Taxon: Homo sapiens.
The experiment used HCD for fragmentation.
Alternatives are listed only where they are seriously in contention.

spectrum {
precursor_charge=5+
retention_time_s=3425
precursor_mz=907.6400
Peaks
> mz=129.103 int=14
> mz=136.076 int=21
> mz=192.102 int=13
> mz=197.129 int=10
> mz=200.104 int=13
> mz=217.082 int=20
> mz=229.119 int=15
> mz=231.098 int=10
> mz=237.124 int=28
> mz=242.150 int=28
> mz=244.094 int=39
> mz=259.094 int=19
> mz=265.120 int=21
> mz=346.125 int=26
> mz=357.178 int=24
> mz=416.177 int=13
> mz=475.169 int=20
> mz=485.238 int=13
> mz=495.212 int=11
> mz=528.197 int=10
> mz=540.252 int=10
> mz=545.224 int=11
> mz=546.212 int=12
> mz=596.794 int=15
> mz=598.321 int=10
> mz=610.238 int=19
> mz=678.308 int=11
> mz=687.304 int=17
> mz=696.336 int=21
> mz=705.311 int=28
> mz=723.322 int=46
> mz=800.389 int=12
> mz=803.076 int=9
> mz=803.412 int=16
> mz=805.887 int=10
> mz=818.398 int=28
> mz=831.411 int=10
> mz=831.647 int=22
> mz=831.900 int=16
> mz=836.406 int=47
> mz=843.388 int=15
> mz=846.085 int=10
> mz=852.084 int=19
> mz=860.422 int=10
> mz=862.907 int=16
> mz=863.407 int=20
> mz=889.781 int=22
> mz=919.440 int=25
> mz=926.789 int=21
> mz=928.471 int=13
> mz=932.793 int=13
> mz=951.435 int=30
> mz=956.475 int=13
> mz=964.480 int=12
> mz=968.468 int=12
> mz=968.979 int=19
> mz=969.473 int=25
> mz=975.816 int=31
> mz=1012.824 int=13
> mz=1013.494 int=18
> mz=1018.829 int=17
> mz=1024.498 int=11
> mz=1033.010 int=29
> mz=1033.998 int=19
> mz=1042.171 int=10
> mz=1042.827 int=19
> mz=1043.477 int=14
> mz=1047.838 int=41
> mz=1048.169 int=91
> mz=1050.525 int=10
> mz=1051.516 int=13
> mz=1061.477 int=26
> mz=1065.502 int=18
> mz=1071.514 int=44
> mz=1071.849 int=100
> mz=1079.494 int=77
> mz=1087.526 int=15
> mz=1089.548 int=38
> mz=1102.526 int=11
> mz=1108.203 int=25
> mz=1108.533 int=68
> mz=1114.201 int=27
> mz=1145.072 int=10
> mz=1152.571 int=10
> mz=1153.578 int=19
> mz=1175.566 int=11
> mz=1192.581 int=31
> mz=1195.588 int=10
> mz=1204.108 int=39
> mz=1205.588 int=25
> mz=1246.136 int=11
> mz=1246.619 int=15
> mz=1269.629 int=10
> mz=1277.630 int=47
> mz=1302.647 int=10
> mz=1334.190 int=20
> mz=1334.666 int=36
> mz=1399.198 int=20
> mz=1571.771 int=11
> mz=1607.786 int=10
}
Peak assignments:
m/z 265.120: b2 +YT
m/z 495.212: b4 +TE
m/z 610.238: b5 +D
m/z 723.322: b6 +L
m/z 836.406: b7 +L
m/z 951.435: b8 +D
m/z 1079.494: b9 +Q
m/z 1192.581: b10 +I
m/z 705.311: b6-H2O
m/z 818.398: b7-H2O
m/z 1061.477: b9-H2O
m/z 237.124: a2
m/z 346.125: internal TED
m/z 357.178: internal LDQ
m/z 416.177: internal QASE
m/z 475.169: internal SEEE
m/z 485.238: internal DQIQ
m/z 136.076: Y immonium
Peptide: YTTEDLLDQIQASEEEIM[+15.9949]TQLQVLNAC[+57.0215]KIGGYWRILEF
Estimated probability: 0.60
Observed mass: 4533.164 Da